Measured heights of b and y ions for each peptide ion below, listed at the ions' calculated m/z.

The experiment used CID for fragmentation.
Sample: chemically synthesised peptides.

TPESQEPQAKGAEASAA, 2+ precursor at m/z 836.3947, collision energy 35
319.161 (0.010) <y4>
328.150 (0.050) <b3>
352.682 (0.010) <y8++>
415.182 (0.040) <b4>
448.204 (0.040) <y5>
452.230 (0.010) <y10++>
500.757 (0.020) <y11++>
519.241 (0.030) <y6>
543.241 (0.130) <b5>
548.767 (0.030) <b10++>
565.278 (0.010) <y12++>
576.262 (0.030) <y7>
577.278 (0.030) <b11++>
612.796 (0.040) <b12++>
672.284 (0.810) <b6>
672.823 (0.220) <y14++>
677.318 (0.170) <b13++>
704.357 (0.280) <y8>
712.836 (0.430) <b14++>
737.344 (0.040) <y15++>
756.352 (0.450) <b15++>
769.336 (0.130) <b7>
775.394 (0.180) <y9>
785.871 (0.080) <y16++>
791.871 (0.920) <b16++>
897.395 (0.130) <b8>
903.453 (0.030) <y10>
968.432 (0.300) <b9>
1000.506 (1.000) <y11>
1096.527 (0.240) <b10>
1129.548 (0.210) <y12>
1153.548 (0.040) <b11>
1224.585 (0.200) <b12>
1257.607 (0.030) <y13>
1344.639 (0.100) <y14>
1353.628 (0.150) <b13>
1424.665 (0.070) <b14>
1473.682 (0.030) <y15>

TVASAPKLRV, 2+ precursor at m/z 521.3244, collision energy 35
201.123 (0.170) <b2>
272.160 (0.070) <b3>
274.187 (0.030) <y2>
306.713 (0.090) <y5++>
342.232 (0.070) <y6++>
359.193 (0.040) <b4>
384.734 (0.020) <b8++>
385.748 (0.180) <y7++>
387.271 (0.050) <y3>
421.266 (1.000) <y8++>
430.230 (0.050) <b5>
462.785 (0.400) <b9++>
470.801 (0.170) <y9++>
515.366 (0.020) <y4>
612.419 (0.880) <y5>
655.377 (0.070) <b7>
683.456 (0.200) <y6>
768.461 (0.020) <b8>
770.488 (0.290) <y7>
841.525 (0.640) <y8>
924.562 (0.040) <b9>

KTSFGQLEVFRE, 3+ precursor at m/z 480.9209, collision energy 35
148.060 (0.030) <y1>
226.119 (0.020) <y3++>
230.150 (0.020) <b2>
275.653 (0.170) <y4++>
304.162 (0.140) <y2>
317.182 (0.020) <b3>
325.169 (0.100) <b6++>
340.174 (0.070) <y5++>
381.711 (0.340) <b7++>
396.716 (0.280) <y6++>
446.232 (0.550) <b8++>
451.230 (0.850) <y3>
460.745 (0.020) <y7++>
464.250 (0.080) <b4>
495.766 (0.170) <b9++>
521.272 (0.090) <b5>
550.298 (1.000) <y4>
569.301 (0.040) <b10++>
606.306 (0.010) <y10++>
647.351 (0.380) <b11++>
649.330 (0.400) <b6>
656.830 (0.030) <y11++>
679.341 (0.570) <y5>
762.414 (0.180) <b7>
792.425 (0.110) <y6>
891.457 (0.140) <b8>

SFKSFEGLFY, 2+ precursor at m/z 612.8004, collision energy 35
182.081 (0.110) <y1>
235.108 (0.040) <b2>
329.150 (0.720) <y2>
363.203 (0.090) <b3>
363.676 (0.010) <b6++>
442.234 (0.010) <y3>
448.729 (0.060) <b8++>
450.235 (0.020) <b4>
499.255 (0.160) <y4>
522.263 (0.360) <b9++>
569.284 (0.010) <y9++>
597.303 (0.070) <b5>
628.298 (0.050) <y5>
726.346 (0.250) <b6>
775.366 (0.020) <y6>
783.367 (0.030) <b7>
862.398 (0.210) <y7>
896.451 (1.000) <b8>
990.493 (0.190) <y8>
1043.520 (0.630) <b9>

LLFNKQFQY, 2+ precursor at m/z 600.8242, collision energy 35
182.081 (0.050) <y1>
227.175 (0.200) <b2>
310.140 (0.100) <y2>
372.724 (0.040) <b6++>
374.244 (0.060) <b3>
446.258 (0.060) <b7++>
457.208 (0.090) <y3>
488.287 (0.620) <b4>
510.287 (1.000) <b8++>
544.282 (0.070) <y8++>
585.267 (0.040) <y4>
616.382 (0.050) <b5>
713.362 (0.090) <y5>
744.440 (0.140) <b6>
827.405 (0.200) <y6>
891.509 (0.360) <b7>
974.473 (0.590) <y7>
1019.567 (0.210) <b8>

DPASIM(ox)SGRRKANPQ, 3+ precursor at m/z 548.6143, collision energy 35
213.087 (0.097) <b2>
244.129 (0.161) <y2>
284.124 (0.129) <b3>
371.156 (0.065) <b4>
466.219 (0.065) <b9++>
507.284 (0.065) <y9++>
580.801 (0.097) <y10++>
608.317 (0.065) <b11++>
637.343 (0.258) <y11++>
643.835 (0.194) <b12++>
680.859 (1.000) <y12++>
700.857 (0.516) <b13++>
716.378 (0.484) <y13++>
749.383 (0.032) <b14++>

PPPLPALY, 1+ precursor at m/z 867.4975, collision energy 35
295.165 (0.070) <y2>
405.250 (0.490) <b4>
463.255 (0.490) <y4>
502.302 (0.020) <b5>
573.340 (0.080) <b6>
576.339 (0.030) <y5>
673.392 (0.280) <y6>
686.424 (0.410) <b7>
770.445 (1.000) <y7>

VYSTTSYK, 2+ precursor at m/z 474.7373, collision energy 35
263.139 (0.300) <b2>
350.171 (0.040) <b3>
397.208 (0.010) <y3>
498.256 (0.020) <y4>
599.304 (0.050) <y5>
686.336 (1.000) <y6>
849.399 (0.070) <y7>

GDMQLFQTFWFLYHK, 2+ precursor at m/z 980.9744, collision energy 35
284.172 (0.038) <y2>
304.096 (0.026) <b3>
432.155 (0.038) <b4>
447.235 (0.244) <y3>
545.239 (0.192) <b5>
560.319 (0.192) <y4>
692.307 (0.192) <b6>
707.388 (0.449) <y5>
708.859 (0.103) <y10++>
765.401 (0.128) <y11++>
820.366 (0.282) <b7>
829.430 (0.154) <y12++>
893.467 (0.628) <y6>
894.950 (0.833) <y13++>
907.922 (0.051) <b14++>
921.413 (0.103) <b8>
952.464 (0.077) <y14++>
1040.535 (0.487) <y7>
1068.482 (0.103) <b9>
1141.583 (0.731) <y8>
1254.561 (0.179) <b10>
1269.641 (0.756) <y9>
1401.630 (0.077) <b11>
1416.710 (1.000) <y10>
1514.714 (0.154) <b12>
1529.794 (0.282) <y11>
1657.853 (0.013) <y12>
1677.777 (0.103) <b13>
1814.836 (0.090) <b14>